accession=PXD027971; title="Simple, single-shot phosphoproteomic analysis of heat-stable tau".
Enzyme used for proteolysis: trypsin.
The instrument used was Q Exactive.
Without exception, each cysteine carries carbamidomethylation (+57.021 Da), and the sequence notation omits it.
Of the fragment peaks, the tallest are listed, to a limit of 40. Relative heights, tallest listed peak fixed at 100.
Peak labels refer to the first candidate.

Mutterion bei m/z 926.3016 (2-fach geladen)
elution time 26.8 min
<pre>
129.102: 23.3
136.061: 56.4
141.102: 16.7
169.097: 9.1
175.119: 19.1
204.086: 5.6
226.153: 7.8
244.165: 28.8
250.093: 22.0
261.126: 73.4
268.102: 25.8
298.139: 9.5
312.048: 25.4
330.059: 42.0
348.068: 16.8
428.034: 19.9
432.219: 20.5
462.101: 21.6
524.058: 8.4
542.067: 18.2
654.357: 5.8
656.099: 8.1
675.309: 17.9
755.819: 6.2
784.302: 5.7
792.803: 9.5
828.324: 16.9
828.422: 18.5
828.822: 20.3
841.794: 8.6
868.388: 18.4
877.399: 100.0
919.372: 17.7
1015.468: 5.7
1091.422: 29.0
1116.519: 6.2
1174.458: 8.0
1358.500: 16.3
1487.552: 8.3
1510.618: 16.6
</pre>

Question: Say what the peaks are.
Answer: a2 = 141.102 | b2 = 169.097 | y1 = 175.119 | b3 = 298.139 | y3 = 432.219 | y5 = 675.309 | y14-98(2+) = 841.794 | y7 = 919.372 | y9 = 1091.422 | y10-98 = 1174.458

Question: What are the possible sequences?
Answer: APES(ph)DT(ph)GDEDQDQER
Posterior probability: 99%

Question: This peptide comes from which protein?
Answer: Band 4.1-like protein 1 (Epb41l1, Q9WTP0, Rattus norvegicus), residues 575 to 589 (shared; other genes: 2).

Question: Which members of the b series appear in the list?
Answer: b2 and b3.

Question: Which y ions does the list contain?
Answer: y1, y3, y5, y7 and y9.